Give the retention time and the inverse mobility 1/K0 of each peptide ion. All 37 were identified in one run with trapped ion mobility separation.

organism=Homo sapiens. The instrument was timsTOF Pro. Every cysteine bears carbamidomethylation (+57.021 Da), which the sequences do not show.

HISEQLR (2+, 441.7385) RT 13.3 min; 1/K0 = 0.817
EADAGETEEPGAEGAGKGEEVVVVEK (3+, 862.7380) RT 40.9 min; 1/K0 = 0.999
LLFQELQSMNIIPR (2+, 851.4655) RT 95.4 min; 1/K0 = 1.106
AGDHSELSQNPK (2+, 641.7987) RT 10.7 min; 1/K0 = 0.918
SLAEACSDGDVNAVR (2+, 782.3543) RT 35.5 min; 1/K0 = 1.013
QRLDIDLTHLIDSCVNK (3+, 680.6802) RT 72.7 min; 1/K0 = 0.951
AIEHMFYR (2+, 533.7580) RT 34.8 min; 1/K0 = 0.884
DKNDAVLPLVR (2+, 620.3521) RT 47.7 min; 1/K0 = 0.947
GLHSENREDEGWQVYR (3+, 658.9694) RT 33.5 min; 1/K0 = 0.857
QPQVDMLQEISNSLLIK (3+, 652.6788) RT 99.8 min; 1/K0 = 0.925
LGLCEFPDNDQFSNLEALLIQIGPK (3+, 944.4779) RT 109.3 min; 1/K0 = 1.116
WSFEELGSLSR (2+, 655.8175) RT 74.2 min; 1/K0 = 0.958
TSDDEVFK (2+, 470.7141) RT 25.9 min; 1/K0 = 0.821
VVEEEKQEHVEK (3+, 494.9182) RT 11.5 min; 1/K0 = 0.780
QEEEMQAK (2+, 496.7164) RT 3.7 min; 1/K0 = 0.827
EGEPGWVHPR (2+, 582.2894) RT 28.4 min; 1/K0 = 0.909
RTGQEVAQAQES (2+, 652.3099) RT 15.2 min; 1/K0 = 0.920
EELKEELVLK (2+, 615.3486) RT 43.0 min; 1/K0 = 0.942
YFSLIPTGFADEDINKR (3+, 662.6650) RT 76.7 min; 1/K0 = 0.915
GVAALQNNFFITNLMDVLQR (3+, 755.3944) RT 108.9 min; 1/K0 = 0.992
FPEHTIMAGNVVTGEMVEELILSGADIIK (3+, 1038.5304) RT 108.5 min; 1/K0 = 1.146
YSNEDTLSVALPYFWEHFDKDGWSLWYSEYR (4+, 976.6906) RT 105.6 min; 1/K0 = 1.093
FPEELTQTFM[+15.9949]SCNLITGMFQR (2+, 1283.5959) RT 99.7 min; 1/K0 = 1.329
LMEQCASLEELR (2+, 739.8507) RT 52.2 min; 1/K0 = 1.027
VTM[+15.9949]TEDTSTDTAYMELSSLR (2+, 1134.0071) RT 66.8 min; 1/K0 = 1.254
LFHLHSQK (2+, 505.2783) RT 15.0 min; 1/K0 = 0.886
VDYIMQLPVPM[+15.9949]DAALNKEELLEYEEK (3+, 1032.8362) RT 86.5 min; 1/K0 = 1.094
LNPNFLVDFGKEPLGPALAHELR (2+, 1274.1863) RT 86.6 min; 1/K0 = 1.347
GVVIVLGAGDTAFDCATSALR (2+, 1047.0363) RT 86.5 min; 1/K0 = 1.316
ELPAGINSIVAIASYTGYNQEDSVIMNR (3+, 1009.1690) RT 100.9 min; 1/K0 = 1.068
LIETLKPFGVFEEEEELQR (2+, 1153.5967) RT 80.3 min; 1/K0 = 1.301
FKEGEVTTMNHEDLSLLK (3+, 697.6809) RT 52.0 min; 1/K0 = 0.947
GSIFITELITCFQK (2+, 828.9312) RT 99.3 min; 1/K0 = 1.089
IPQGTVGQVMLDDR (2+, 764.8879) RT 52.6 min; 1/K0 = 1.033
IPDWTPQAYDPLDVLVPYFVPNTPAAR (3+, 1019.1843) RT 110.0 min; 1/K0 = 1.058
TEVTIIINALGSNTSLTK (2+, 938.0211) RT 84.0 min; 1/K0 = 1.257
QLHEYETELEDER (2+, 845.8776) RT 37.7 min; 1/K0 = 1.085